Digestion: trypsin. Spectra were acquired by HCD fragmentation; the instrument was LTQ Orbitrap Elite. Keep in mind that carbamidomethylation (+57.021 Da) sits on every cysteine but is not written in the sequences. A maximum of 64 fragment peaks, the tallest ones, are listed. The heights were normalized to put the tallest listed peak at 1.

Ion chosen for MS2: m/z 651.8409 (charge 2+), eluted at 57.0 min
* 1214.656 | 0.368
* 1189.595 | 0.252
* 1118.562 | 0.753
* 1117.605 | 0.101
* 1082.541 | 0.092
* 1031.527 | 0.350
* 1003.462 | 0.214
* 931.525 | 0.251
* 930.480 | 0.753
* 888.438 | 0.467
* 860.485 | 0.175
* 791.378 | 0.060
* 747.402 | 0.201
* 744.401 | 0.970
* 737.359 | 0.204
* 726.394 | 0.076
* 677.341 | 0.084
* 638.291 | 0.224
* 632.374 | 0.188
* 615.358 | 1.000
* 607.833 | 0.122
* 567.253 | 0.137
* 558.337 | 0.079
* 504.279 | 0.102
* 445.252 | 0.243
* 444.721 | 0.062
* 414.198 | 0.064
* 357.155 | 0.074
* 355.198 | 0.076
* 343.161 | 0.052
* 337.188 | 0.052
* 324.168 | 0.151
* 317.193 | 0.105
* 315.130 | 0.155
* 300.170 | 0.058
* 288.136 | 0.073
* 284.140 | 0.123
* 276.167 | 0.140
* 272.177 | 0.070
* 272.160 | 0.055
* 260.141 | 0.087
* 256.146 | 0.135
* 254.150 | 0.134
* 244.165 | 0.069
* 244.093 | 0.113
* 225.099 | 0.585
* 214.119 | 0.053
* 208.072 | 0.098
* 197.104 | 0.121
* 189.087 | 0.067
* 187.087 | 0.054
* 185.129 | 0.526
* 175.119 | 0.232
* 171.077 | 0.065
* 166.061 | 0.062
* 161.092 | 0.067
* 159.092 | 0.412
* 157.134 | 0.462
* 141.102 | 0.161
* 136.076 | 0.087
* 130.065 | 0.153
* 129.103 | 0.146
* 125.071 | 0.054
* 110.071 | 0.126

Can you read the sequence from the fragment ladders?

The neutral mass of the precursor (m/z 651.8409, 2+) is 1301.667 Da.

Here is the y series, read from the C-terminus and starting from water plus a proton (19.018):
y1 175.119: +156.101 = R
y3 317.193: +142.074 = maybe A + A
y4 445.252: +128.059 = Q
y5 558.337: +113.085 = L/I
y6 615.358: +57.021 = G
y7 744.401: +129.043 = E
y8 930.480: +186.079 = W
y9 1031.527: +101.047 = T
y10 1118.562: +87.035 = S
y11 1189.595: +71.033 = A
Last y -> MH+ (whole peptide): 113.08 = L/I

b series, N-terminal end first, starting from the mass of a proton (1.007):
b2 185.129: +184.122 = maybe A + L/I; order not shown
b3 272.160: +87.031 = S

So far the sequence reads LASTWEGLQ(142.074 Da)R, with masses in place of the unread parts. Leu and Ile weigh the same, so both are written L.

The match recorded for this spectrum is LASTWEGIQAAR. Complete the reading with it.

142.074 Da is AA, whose residues add up to 142.074.
The whole peptide comes to 1301.673 Da, against 1301.667 measured.

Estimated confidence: 99%
Fragment annotation: {"a2": 157.134, "imm(W)": 159.092, "internal ST-CO": 161.092, "internal ST-H2O": 171.077, "y1": 175.119, "b2": 185.129, "internal ST": 189.087, "a3": 244.165, "b3-H2O": 254.150, "internal TW-CO": 260.141, "b3": 272.160, "internal TW": 288.136, "y3-NH3": 300.170, "y3": 317.193, "b4-H2O": 355.198, "y4": 445.252, "y5": 558.337, "y6": 615.358, "y7-H2O": 726.394, "y7": 744.401, "y8": 930.480, "y9": 1031.527, "y10": 1118.562, "y11": 1189.595}